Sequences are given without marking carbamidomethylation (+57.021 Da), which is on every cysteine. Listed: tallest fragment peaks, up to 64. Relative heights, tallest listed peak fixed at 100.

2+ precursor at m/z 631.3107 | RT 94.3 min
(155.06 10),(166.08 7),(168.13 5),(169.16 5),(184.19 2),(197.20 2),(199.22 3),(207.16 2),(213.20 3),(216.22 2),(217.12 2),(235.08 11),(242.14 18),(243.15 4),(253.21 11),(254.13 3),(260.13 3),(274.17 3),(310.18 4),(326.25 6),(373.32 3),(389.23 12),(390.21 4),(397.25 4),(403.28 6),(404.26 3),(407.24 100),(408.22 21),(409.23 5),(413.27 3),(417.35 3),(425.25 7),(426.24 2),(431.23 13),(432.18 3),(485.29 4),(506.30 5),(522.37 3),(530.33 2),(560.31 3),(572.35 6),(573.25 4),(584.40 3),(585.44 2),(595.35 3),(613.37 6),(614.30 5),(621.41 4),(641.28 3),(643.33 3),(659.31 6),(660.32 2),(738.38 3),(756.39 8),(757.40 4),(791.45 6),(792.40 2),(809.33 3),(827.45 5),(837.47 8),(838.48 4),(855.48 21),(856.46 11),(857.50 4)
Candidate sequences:
1) M[Oxidation]SPVPDLVPGSF | secure, 98%
Modifications: oxidation on M1
Formula: C57H88N12O18S
Theoretical neutral mass: 1260.6060 Da
Intensity explained: 60%
Bonds covered: 8 of 11
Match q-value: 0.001
Observed mass: 1260.607 Da
Peptide ends: one end was not made by the enzyme
Residues the ladder does not order: M1-S2, P3-V4, P5-D6
Identified fragments:
166.08  y1
253.21  y2
310.18  y3
407.24  y4
506.30  y5
235.08  b2
431.23  b4
643.33  b6
756.39  b7
855.48  b8
389.23  y4-H2O
217.12  b2-H2O
413.27  b4-H2O
738.38  b7-H2O
837.47  b8-H2O
207.16  a2
403.28  a4
408.22  y4 13C
432.18  b4 13C
757.40  b7 13C
838.48  b8-H2O 13C
856.46  b8 13C

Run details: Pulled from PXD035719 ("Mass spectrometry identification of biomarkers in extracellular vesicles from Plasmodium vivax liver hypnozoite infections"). Recorded for this sample: material: plasma extracellular vesicles. Enzyme used for proteolysis: trypsin. Instrument used: Orbitrap Fusion Lumos. Fragmentation used: HCD. Fragment tolerance: 0.5 m/z.